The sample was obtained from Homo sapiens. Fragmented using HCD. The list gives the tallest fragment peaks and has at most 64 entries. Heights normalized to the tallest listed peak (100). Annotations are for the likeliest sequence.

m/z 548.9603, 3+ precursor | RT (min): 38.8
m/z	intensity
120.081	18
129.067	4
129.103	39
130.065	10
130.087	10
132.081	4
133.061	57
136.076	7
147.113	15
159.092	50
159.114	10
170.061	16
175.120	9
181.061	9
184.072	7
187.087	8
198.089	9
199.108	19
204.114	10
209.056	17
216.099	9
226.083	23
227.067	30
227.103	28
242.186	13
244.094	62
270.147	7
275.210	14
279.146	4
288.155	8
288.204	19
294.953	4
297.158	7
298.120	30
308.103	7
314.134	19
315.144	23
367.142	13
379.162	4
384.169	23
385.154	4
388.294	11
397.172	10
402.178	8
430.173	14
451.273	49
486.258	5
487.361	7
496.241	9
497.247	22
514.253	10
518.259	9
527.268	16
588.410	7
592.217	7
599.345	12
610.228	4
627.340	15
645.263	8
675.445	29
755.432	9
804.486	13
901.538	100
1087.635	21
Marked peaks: y(1)+ at 147.113 | y(2)+ at 275.210 | y(3)+ at 388.294 | y(4)+ at 487.361 | y(5)+ at 588.410 | y(6)+ at 675.445 | y(7)+ at 804.486 | y(8)+ at 901.538 | y(8)++ at 451.273 | y(10)+ at 1087.635 | b(2)+ at 244.094 | b(3)+ at 430.173 | b(5)+ at 645.263 | y(1)-H2O+ at 129.103 | y(1)-NH3+ at 130.087 | y(11)-H2O++ at 599.345 | b(2)-H2O+ at 226.083 | b(2)-NH3+ at 227.067 | a(2)+ at 216.099 | a(3)+ at 402.178 | int PE-CO at 199.108 | int PE at 227.103 | int LK at 242.186 | int STV-H2O at 270.147 | int STV at 288.155 | int PES at 314.134 | int QW at 315.144 | int PESTV at 514.253 | int PESTVL at 627.340 | W immonium at 159.092
Proposed sequence: DQWQSVPESTVLKK
How sure: very strong, 99%
Modifications: none; Error: +4.4 ppm; Share of listed intensity explained: 63%; Bond coverage: 12 of 13; From protein: tRNA (guanine-N(7)-)-methyltransferase non-catalytic subunit WDR4 (WDR4, P57081); Protein's organism: Homo sapiens; Measured neutral mass: 1643.859 Da; Order not shown by the fragments: D1-Q2